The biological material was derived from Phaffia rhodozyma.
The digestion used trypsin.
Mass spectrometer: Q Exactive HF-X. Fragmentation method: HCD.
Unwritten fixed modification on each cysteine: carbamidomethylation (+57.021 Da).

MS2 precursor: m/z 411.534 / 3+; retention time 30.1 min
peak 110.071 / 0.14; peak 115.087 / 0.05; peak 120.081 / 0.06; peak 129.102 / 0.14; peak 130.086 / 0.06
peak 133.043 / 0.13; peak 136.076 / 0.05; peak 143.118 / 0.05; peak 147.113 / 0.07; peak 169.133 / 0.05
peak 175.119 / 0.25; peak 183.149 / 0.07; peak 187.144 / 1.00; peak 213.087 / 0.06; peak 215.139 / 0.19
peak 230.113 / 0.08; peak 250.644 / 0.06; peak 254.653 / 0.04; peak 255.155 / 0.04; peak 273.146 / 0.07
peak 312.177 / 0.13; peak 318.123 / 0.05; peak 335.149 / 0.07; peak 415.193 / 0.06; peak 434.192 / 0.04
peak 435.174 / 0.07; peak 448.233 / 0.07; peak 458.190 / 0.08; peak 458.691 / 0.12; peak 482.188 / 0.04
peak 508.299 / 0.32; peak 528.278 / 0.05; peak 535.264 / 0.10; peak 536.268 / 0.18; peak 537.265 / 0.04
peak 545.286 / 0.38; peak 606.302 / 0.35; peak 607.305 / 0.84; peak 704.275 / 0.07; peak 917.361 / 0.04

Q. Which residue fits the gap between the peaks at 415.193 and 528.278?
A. The gap equals 113.085 and corresponds to leucine or isoleucine (L/I), which has a residue mass of 113.084.

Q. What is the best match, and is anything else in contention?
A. GK[GG]DLCPLCR
Est. probability: 99%
Other possibilities: none

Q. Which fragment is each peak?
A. y1+ at 175.119, y2+ at 335.149, y3+ at 448.233, y4+ at 545.286, y4++ at 273.146, b3+ at 415.193, b4+ at 528.278, y2-NH3+ at 318.123, immonium C(cam) at 133.043